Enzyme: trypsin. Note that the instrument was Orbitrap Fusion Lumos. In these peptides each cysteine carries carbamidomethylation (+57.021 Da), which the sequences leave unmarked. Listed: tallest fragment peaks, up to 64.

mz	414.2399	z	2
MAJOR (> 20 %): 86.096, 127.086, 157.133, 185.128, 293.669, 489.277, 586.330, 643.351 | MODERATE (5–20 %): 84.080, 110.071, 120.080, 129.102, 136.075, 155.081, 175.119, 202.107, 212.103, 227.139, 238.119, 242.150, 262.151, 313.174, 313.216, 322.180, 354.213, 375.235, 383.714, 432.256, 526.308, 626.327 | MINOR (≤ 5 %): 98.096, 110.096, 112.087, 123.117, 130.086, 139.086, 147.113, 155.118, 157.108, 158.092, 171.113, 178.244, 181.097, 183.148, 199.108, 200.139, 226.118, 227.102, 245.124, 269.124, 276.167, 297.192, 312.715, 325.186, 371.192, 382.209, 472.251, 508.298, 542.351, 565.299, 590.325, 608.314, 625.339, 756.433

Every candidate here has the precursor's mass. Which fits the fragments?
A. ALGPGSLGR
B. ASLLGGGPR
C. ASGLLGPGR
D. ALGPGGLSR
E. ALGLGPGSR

Candidate D.

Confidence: 99%
Annotation: 643.351: y7; 489.277: y5; 157.133: a2; 86.096: imm L/I; 293.669: y6 2+; 127.086: GP-CO internal; 586.330: y6; 185.128: b2; 155.081: GP internal; 175.119: y1; 432.256: y4; 322.180: y7 2+; 626.327: y7-NH3; 242.150: b3; 262.151: y2; 313.174: y7-H2O 2+; 212.103: GPG internal; 375.235: y3; 625.339: y7-H2O; 158.092: y1-NH3; 112.087: imm R-NH3; 171.113: LG internal; 245.124: y2-NH3; 269.124: GPGG internal; 756.433: y8; 157.108: y1-H2O; 325.186: LGPG internal; 472.251: y5-NH3